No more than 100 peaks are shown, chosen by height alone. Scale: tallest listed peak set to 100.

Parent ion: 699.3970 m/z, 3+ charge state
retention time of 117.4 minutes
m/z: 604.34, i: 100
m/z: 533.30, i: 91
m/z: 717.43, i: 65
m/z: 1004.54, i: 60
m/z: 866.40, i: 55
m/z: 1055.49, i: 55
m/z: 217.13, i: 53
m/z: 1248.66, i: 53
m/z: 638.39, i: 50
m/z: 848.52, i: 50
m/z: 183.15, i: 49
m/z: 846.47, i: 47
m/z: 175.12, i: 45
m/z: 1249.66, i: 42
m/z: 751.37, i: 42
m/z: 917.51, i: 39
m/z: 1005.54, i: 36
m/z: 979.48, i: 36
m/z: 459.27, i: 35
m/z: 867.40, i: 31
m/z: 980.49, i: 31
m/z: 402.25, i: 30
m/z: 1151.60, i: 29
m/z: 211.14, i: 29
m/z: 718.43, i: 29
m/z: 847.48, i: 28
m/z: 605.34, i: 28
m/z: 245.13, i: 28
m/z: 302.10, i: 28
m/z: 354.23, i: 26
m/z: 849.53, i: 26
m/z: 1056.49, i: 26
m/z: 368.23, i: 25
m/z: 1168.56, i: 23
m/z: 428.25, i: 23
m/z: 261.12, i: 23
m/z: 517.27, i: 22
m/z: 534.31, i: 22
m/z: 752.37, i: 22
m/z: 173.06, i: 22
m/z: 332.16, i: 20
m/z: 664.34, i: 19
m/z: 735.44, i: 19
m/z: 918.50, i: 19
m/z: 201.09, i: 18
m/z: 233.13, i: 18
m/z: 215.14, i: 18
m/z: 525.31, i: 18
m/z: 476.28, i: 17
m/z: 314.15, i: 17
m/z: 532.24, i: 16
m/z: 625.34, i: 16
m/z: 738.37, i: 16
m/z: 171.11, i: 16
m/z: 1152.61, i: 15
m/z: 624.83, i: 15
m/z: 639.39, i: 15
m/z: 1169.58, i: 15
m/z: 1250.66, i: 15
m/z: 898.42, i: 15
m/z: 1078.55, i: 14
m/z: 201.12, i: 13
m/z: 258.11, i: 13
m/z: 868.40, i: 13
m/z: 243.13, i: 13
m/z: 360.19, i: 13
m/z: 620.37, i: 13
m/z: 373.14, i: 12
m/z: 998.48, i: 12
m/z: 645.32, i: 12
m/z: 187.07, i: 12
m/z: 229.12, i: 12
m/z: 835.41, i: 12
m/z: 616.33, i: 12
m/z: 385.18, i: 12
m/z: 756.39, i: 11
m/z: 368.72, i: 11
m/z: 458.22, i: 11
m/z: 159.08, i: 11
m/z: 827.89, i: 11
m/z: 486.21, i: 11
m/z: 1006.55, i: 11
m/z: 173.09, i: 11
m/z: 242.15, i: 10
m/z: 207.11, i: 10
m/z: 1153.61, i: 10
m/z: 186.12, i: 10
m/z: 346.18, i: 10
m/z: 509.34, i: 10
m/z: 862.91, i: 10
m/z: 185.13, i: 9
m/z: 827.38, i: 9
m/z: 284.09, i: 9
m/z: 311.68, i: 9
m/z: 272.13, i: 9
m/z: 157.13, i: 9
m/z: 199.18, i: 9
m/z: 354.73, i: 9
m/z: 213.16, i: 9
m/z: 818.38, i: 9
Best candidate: LGKEPLPLPFSAELAGSTLR
ID confidence: high
Competing matches: none close
Chemical formula: C96H158N24O28 | Calculated mass: 2095.1677 Da | Error: +0.7 ppm | Share of listed intensity explained: 60% | Bond coverage: 15 of 19 | Protein match: Transglycosylase, Slt family (SPO3555, Q5LMK8) | Residues: 642-661 | Species: Ruegeria pomeroyi | Order not fixed by the main ion series: L1-G2, K3-E4, S17-L19
Marked peaks: {"157.13": "internal-LA-CO", "159.08": "internal-SA", "171.11": "b2", "173.09": "internal-AE-CO", "175.12": "y1", "183.15": "internal-PL-CO", "185.13": "internal-LA", "186.12": "y3-H2O++", "201.09": "internal-AE", "211.14": "internal-PL", "215.14": "internal-TL", "217.13": "internal-PF-CO", "242.15": "internal-LAG", "245.13": "internal-PF", "332.16": "internal-PFS", "368.23": "b7++", "368.72": "b7++ isotope", "428.25": "b4", "476.28": "y4", "525.31": "b5", "532.24": "internal-PFSAE", "533.30": "y5", "534.31": "y5 isotope", "604.34": "y6", "605.34": "y6 isotope", "620.37": "b6-H2O", "624.83": "y12++", "625.34": "y12++ isotope", "638.39": "b6", "639.39": "b6 isotope", "645.32": "internal-PFSAEL", "717.43": "y7", "718.43": "y7 isotope", "735.44": "b7", "846.47": "y8", "847.48": "y8 isotope", "848.52": "b8", "849.53": "b8 isotope", "917.51": "y9", "918.50": "y9 isotope", "1004.54": "y10", "1005.54": "y10 isotope", "1006.55": "y10 2nd isotope", "1151.60": "y11", "1152.61": "y11 isotope", "1153.61": "y11 2nd isotope", "1248.66": "y12", "1249.66": "y12 isotope", "1250.66": "y12 2nd isotope"}
Probable co-eluting peptide: LEQGIGSAPYVLDSFDINR [z=3] - b2 243.13, y3 402.25, y4 517.27, y5 664.34, y6 751.37, b8 756.39, y7 866.40, y8 979.48, y9 1078.55

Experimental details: Species listed for the study: Alteromonas macleodii and Ruegeria pomeroyi DSS-3. Conditions of this sample: strain: DSS-3; material: cells; medium: acetate. Cleavage enzyme: trypsin. Spectrometer: Orbitrap Fusion.